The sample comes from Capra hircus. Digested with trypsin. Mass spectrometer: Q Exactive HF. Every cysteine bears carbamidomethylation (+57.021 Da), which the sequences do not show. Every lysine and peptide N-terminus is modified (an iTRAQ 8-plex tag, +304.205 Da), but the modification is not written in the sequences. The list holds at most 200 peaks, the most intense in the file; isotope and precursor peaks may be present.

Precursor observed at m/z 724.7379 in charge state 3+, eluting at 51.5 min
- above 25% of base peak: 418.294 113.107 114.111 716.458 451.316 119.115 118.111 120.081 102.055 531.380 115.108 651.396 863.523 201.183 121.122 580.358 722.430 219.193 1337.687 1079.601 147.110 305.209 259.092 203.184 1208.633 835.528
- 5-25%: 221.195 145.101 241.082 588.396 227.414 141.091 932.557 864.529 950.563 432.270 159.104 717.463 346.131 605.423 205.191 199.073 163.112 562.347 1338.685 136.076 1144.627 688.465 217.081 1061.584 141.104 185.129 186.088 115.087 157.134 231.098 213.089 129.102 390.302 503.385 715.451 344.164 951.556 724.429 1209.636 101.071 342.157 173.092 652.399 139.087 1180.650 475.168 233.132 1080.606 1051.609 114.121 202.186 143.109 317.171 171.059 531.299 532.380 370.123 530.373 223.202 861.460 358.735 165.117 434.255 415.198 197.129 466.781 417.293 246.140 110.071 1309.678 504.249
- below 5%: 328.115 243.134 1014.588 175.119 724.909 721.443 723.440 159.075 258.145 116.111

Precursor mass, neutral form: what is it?
The m/z less the proton mass (1.00728), all multiplied by 3, is 2171.192 Da.

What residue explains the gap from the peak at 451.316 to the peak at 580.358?
Difference 129.042, in line with glutamate (E) (residue mass 129.043).

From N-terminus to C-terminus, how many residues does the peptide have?
The peptide has 14 residues.

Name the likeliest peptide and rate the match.
LLGQFSEEELAAEK (confidence 99%)

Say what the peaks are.
| m/z | ion |
|---|---|
| 101.07 | immonium Q |
| 102.06 | immonium E |
| 113.11 | reporter |
| 114.11 | reporter |
| 114.12 | reporter |
| 115.11 | reporter |
| 116.11 | reporter |
| 118.11 | reporter |
| 119.12 | reporter |
| 121.12 | reporter |
| 157.13 | int LA-CO |
| 185.13 | int LA |
| 186.09 | int GQ |
| 199.07 | int SE-H2O |
| 217.08 | int SE |
| 231.10 | int EE-CO |
| 241.08 | int EE-H2O |
| 243.13 | int EL |
| 259.09 | int EE |
| 305.21 | whole tag |
| 390.30 | a1 |
| 418.29 | b1 |
| 451.32 | y1 |
| 475.17 | int SEEE |
| 503.39 | a2 |
| 531.38 | b2 |
| 532.38 | b2 M+1 |
| 562.35 | y2-H2O |
| 580.36 | y2 |
| 588.40 | b3 |
| 651.40 | y3 |
| 652.40 | y3 M+1 |
| 688.47 | a4 |
| 716.46 | b4 |
| 717.46 | b4 M+1 |
| 722.43 | y4 |
| 723.44 | y4 M+1 |
| 835.53 | y5 |
| 863.52 | b5 |
| 864.53 | b5 M+1 |
| 932.56 | b6-H2O |
| 950.56 | b6 |
| 1051.61 | a7 |
| 1061.58 | b7-H2O |
| 1079.60 | b7 |
| 1080.61 | b7 M+1 |
| 1180.65 | a8 |
| 1208.63 | b8 |
| 1209.64 | b8 M+1 |
| 1309.68 | y9 |
| 1337.69 | b9 |
| 1338.69 | b9 M+1 |